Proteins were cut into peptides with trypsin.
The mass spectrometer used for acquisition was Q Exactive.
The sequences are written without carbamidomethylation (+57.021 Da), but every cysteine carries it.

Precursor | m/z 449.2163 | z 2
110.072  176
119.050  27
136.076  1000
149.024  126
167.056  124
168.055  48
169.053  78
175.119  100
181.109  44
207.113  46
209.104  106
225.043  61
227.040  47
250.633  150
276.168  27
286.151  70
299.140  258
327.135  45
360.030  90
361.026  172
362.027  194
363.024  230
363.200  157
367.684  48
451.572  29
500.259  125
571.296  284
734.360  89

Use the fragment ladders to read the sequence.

Precursor neutral mass is 896.418 Da (m/z 449.2163, charge state 2+).

The y ladder begins at 19.018 (water plus a proton) and is read from the C-terminus:
y1 175.119: +156.101 = R
y2 276.168: +101.049 = T
y3 363.200: +87.032 = S
y4 500.259: +137.059 = H
y5 571.296: +71.037 = A
y6 734.360: +163.064 = Y
What remains between the final y ion and the whole peptide (MH+)? 163.07 = Y

The peptide that matches is YYAHSTR, with a calculated mass of 896.414 Da.

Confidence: secure
Labelled peaks:
imm Y 136.076
y5 571.296
a2 299.140
imm H 110.072
y3 363.200
y4²⁺ 250.633
y4 500.259
int(AH) 209.104
y1 175.119
y6 734.360
y5²⁺ 286.151
y6²⁺ 367.684
b2 327.135
int(AH-CO) 181.109
y2 276.168